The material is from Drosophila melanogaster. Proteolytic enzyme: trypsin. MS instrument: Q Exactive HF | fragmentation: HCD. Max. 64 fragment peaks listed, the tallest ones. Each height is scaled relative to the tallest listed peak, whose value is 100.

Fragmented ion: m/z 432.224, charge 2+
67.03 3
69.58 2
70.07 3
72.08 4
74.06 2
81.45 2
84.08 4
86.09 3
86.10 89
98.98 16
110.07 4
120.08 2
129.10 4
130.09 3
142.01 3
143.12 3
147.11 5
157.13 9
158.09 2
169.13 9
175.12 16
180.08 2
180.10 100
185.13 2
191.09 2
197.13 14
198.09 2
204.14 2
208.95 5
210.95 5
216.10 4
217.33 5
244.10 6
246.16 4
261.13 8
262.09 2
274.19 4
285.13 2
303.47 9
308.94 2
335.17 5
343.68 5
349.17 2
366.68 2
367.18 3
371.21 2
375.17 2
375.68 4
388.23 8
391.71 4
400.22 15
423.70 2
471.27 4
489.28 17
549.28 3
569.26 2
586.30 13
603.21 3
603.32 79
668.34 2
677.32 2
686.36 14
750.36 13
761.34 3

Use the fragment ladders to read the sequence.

From precursor m/z 432.224 and charge 2+, the neutral mass comes to 862.433 Da.

Starting from water plus a proton (19.018), the y series reads from the C-terminus:
y1 175.12: +156.10 = R
y2 274.19: +99.07 = V
y3 388.23: +114.04 = N
y4 489.28: +101.05 = T
y5 603.32: +114.04 = N
y6 750.36: +147.04 = M(+15.99)
From the final y ion to the whole peptide (MH+): 113.08 = L/I

b series | from N-terminus | start H+ (1.007):
b2 261.13: +260.12 = a gap consistent with L/I + M(+15.99), or P + Y
b3 375.17: +114.04 = N

The spectrum is assigned to LM(ox)NTNVR, calculated mass 862.433 Da. The ladders do not distinguish L from I.

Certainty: confident, 99%
Annotation: 86.10 is immonium L/I, 603.32 is y5, 489.28 is y4, 175.12 is y1, 400.22 is precursor-CH4SO^2+, 197.13 is b2-CH4SO, 586.30 is y5-NH3, 750.36 is y6, 388.23 is y3, 261.13 is b2, 343.68 is y6-CH4SO^2+, 274.19 is y2, 375.68 is y6^2+, 471.27 is y4-H2O, 72.08 is immonium V, 216.10 is int(NT), 371.21 is y3-NH3, 158.09 is y1-NH3, 198.09 is int(NT-H2O), 423.70 is precursor-NH3^2+, 74.06 is immonium T, 262.09 is int(M(ox)N), 366.68 is y6-H2O^2+, 375.17 is b3